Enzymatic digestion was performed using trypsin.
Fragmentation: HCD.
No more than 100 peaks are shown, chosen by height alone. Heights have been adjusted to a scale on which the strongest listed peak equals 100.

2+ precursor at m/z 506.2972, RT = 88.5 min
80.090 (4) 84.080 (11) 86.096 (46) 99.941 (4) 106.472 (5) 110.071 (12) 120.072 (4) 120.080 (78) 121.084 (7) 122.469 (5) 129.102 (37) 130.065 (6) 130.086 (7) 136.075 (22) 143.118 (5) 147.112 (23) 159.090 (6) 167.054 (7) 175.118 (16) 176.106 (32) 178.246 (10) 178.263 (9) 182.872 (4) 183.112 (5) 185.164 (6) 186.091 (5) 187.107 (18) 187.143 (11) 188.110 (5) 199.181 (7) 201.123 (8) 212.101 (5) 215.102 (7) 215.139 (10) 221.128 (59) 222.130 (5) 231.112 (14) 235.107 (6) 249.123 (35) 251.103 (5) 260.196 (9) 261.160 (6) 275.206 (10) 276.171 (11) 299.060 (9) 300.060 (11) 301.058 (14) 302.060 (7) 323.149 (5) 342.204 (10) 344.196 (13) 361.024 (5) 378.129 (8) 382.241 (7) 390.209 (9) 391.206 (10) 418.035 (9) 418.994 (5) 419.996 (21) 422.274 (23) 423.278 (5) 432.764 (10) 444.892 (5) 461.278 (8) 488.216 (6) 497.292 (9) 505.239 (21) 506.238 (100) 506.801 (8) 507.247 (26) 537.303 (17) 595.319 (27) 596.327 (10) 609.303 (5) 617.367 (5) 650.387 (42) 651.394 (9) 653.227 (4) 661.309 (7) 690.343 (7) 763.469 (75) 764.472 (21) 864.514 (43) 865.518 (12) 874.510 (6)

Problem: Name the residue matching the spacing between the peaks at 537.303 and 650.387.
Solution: They sit 113.084 apart, and that matches leucine or isoleucine (L/I) (residue mass 113.084).

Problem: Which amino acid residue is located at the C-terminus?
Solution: Lysine, symbol K.

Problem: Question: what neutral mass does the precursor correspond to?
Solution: In daltons, 1010.580, from (m/z − 1.00728) × 2.

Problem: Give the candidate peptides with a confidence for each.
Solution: FTLLDFKK
Confidence: 0.99

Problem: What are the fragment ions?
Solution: 147.112 y1 | 275.206 y2 | 422.274 y3 | 537.303 y4 | 650.387 y5 | 763.469 y6 | 382.241 y6++ | 864.514 y7 | 432.764 y7++ | 249.123 b2 | 129.102 y1-H2O | 130.086 y1-NH3 | 231.112 b2-H2O | 344.196 b3-H2O | 221.128 a2 | 497.292 parent-H2O++ | 187.143 internal TL-CO | 215.139 internal TL | 276.171 internal FK | 342.204 internal LLD | 84.080 imm(K-NH3) | 86.096 imm(L/I) | 120.080 imm(F) | 121.084 imm(F) M+1 | 222.130 a2 M+1 | 423.278 y3 M+1 | 651.394 y5 M+1 | 764.472 y6 M+1 | 865.518 y7 M+1

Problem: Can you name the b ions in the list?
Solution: b2.

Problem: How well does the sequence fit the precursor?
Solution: The calculated m/z equals 506.2973; accordingly, the error equals -0.2 ppm.

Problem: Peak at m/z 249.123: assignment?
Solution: Identity of m/z 249.123: b2 - the first 2 residues (FT), charge 1+.

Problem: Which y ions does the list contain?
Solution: y1, y2, y3, y4, y5, y6 and y7.